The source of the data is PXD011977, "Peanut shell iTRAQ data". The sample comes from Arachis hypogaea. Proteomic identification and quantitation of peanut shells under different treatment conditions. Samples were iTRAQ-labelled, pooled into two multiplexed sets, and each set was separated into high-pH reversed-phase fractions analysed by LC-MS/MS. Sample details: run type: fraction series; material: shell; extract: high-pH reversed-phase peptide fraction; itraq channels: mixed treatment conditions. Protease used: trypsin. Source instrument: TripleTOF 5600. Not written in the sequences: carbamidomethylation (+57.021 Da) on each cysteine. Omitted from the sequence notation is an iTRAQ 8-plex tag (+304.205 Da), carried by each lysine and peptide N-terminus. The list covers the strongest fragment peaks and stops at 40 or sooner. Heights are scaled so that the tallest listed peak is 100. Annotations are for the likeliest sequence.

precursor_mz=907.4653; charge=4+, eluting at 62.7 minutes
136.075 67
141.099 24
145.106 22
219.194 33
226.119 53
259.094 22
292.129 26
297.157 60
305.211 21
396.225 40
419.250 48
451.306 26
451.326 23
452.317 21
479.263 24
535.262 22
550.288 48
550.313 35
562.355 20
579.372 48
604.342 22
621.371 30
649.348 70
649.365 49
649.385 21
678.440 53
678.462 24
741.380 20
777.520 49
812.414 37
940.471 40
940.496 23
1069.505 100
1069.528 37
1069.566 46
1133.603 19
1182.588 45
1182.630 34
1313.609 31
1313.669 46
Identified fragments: {"y1": 451.326, "y2": 579.372, "y3": 678.440, "y4": 777.520, "b1": 419.250, "b2": 550.288, "b3": 649.365, "b4": 812.414, "b5": 940.496, "b6": 1069.528, "b7": 1182.630, "b8": 1313.669, "y2-NH3": 562.355, "a3": 621.371, "internal PQ": 226.119, "internal YQ": 292.129, "internal PQA": 297.157, "internal PQAV": 396.225, "imm Y": 136.075, "tag ion": 305.211}
Possible identities:
#1 NMVYQEIMPQAVTLMTDVFGNYVVQK [0.90]
Error: -13.4 ppm | Share of listed intensity explained: 55% | Bonds covered: 12 of 25 | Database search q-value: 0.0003 | Order not fixed by the main ion series: P9-Y22